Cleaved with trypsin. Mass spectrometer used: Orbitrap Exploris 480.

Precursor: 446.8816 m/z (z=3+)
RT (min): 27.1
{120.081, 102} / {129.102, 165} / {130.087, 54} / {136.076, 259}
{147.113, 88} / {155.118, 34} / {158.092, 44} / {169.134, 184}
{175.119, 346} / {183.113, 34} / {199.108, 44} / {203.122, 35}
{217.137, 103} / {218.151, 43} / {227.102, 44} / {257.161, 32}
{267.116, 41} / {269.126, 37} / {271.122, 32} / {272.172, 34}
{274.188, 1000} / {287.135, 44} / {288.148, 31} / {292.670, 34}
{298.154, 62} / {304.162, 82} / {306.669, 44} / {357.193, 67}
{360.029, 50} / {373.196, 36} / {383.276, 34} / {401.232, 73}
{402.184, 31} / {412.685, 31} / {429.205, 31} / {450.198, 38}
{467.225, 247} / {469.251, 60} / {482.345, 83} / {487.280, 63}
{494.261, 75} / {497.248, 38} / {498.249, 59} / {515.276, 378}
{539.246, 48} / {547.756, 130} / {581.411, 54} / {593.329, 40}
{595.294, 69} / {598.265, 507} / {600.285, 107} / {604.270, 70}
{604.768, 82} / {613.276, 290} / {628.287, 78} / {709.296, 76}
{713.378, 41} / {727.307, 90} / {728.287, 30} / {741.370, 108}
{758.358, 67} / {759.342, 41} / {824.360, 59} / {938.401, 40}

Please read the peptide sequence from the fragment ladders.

Precursor m/z 446.8816 at 3+ works out to 1337.623 Da neutral mass.

The y series is read from the C-terminus and starts from water plus a proton (19.018):
y1 175.119: +156.101 = R
y2 304.162: +129.043 = E
y3 467.225: +163.063 = Y
y4 598.265: +131.040 = M
y5 727.307: +129.042 = E
y6 824.360: +97.053 = P
y7 938.401: +114.041 = N
Step from the last y ion to MH+: 400.23 = a gap that this step does not resolve

Reading from the N-terminal end, the b series starts at a proton (1.007):
b 401.232: +400.225 = a gap that this step does not resolve
b 515.276: +114.044 = N
b 741.370: +226.094 = tentatively E + P, order unknown

Together the steps give <gap 400.225>NPEMYER, with each open stretch written as its mass.

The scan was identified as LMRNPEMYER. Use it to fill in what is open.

LMR accounts for the 400.225 gap (calc. 400.226).
Its calculated mass is 1337.622 Da, and the precursor gives 1337.623.

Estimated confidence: almost certain
Fragment ions: y4 at 598.265, b4 at 515.276, y1 at 175.119, y9^2 at 613.276, immonium Y at 136.076, y3 at 467.225, y8^2 at 547.756, b6 at 741.370, a2 at 217.137, y5 at 727.307, y9-17^2 at 604.768, y2 at 304.162, y5-18 at 709.296, b3 at 401.232, y9-18^2 at 604.270, a4 at 487.280, b5-17^2 at 298.154, b4-17 at 498.249, y6 at 824.360, y8-17^2 at 539.246, y1-17 at 158.092, y2-17 at 287.135, b5^2 at 306.669, PE-28 internal at 199.108, PE internal at 227.102, a6 at 713.378, y7 at 938.401, y3-17 at 450.198, RNPE internal at 497.248, MR internal at 288.148, y6^2 at 412.685
Likely also present: RLIVVYGEHPR/3 at m/z 446.93, with y2 at 272.172, b3 at 383.276, b4 at 482.345, b5 at 581.411, y5 at 595.294, y6 at 758.358